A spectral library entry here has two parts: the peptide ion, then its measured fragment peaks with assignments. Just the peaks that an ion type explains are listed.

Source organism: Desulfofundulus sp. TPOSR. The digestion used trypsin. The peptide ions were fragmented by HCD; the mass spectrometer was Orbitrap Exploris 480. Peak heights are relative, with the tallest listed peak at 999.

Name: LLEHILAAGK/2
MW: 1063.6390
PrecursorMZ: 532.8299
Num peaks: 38
110.072 313 imm. H
129.103 589 y1-H2O
130.087 196 y1-NH3
147.113 329 y1
186.125 145 y2-H2O
187.108 67 y2-NH3
199.181 999 a2
204.135 393 y2
215.141 132 internal LE-CO
223.157 55 internal HI-CO
227.176 470 b2
243.134 201 internal LE
249.101 102 internal EH-H2O
251.153 63 internal HI
267.111 147 internal EH
275.173 233 y3
346.210 308 y4
355.222 519 y7++
356.220 56 b3
362.184 86 internal LEH-H2O
380.192 223 internal LEH
410.739 335 y8-H2O++
419.744 345 y8++
459.296 471 y5
465.285 148 a4
475.270 63 b4-H2O
476.287 664 y9++
493.277 395 b4
523.825 85 precursor-H2O++
572.378 512 y6
578.370 123 a5
606.364 300 b5
709.438 554 y7
719.447 165 b6
790.485 167 b7
838.483 815 y8
861.518 116 b8
951.575 122 y9
Reliability: very high, 99%

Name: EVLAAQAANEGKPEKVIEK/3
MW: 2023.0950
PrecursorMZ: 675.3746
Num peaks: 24
101.071 75 imm. Q
129.103 766 y1-H2O
130.086 72 y1-NH3
147.114 135 y1
185.130 117 internal LA
201.124 579 a2
229.119 452 b2
258.148 95 y2-H2O
271.141 91 internal AAQ
276.157 136 y2
324.194 338 b3-H2O
389.240 144 y3
395.232 175 b4-H2O
488.306 90 y4
671.384 208 y12++
706.895 494 y13++
761.923 127 y14-H2O++
762.414 246 y14-NH3++
770.920 363 y14++
806.441 842 y15++
833.442 115 y16-NH3++
841.958 999 y16++
898.507 685 y17++
1270.701 84 y11
Reliability: very high, 99%

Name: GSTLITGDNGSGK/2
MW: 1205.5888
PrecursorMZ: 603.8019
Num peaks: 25
129.103 183 y1-H2O
147.113 62 y1
187.145 79 internal TL-CO
199.180 51 internal LI-CO
204.135 61 y2
215.140 133 internal TL
227.176 34 internal LI
228.099 405 b3-H2O
246.110 188 b3
291.165 50 y3
331.199 78 a4
341.184 234 b4-H2O
348.191 52 y4
359.193 159 b4
462.228 158 y5
481.260 73 y10++
522.774 66 y11-H2O++
577.264 58 y6
634.282 412 y7
717.320 42 y8-H2O
718.310 78 y8-NH3
735.329 999 y8
830.398 54 y9-H2O
848.415 554 y9
961.496 97 y10
Reliability: very high, 99%

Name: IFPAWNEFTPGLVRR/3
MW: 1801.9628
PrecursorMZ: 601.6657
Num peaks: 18
120.081 255 imm. F
141.103 91 internal PA-CO
159.093 68 imm. W
169.099 81 internal PA
175.120 83 y1
233.166 302 a2
261.161 56 b2
349.227 32 y6++
473.289 63 y8++
514.946 369 y13+++
537.810 72 y9++
563.971 28 y14+++
594.831 223 y10++
687.871 473 y11++
697.452 28 y6
723.390 421 y12++
763.408 53 y13-NH3++
771.916 999 y13++
Reliability: very high, 99%

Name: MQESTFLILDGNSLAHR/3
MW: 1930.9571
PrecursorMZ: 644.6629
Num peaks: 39
104.053 785 imm. M
110.072 76 imm. H
120.081 235 imm. F
175.120 184 y1
199.181 66 internal LI-CO
217.082 123 internal ES
227.177 52 internal LI
233.166 52 internal FL-CO
243.080 139 b2-NH3
258.111 64 internal QE
260.107 340 b2
261.161 59 internal FL
312.179 101 y2
336.157 73 internal STF
377.705 72 y7++
383.218 173 y3
389.151 115 b3
435.218 67 y8++
449.241 105 internal STFL
465.202 65 internal ESTF
491.757 135 y9++
496.303 99 y4
548.305 80 y10++
583.338 147 y5
604.839 67 y11++
678.375 75 y12++
697.380 126 y6
724.302 97 b6
737.371 59 y7-NH3
754.398 600 y7
772.418 91 y14++
820.370 71 b7-NH3
836.943 100 y15++
852.400 82 y8-NH3
869.426 979 y8
965.485 92 y9-NH3
982.511 999 y9
1095.596 450 y10
1208.672 185 y11
Reliability: very high, 99%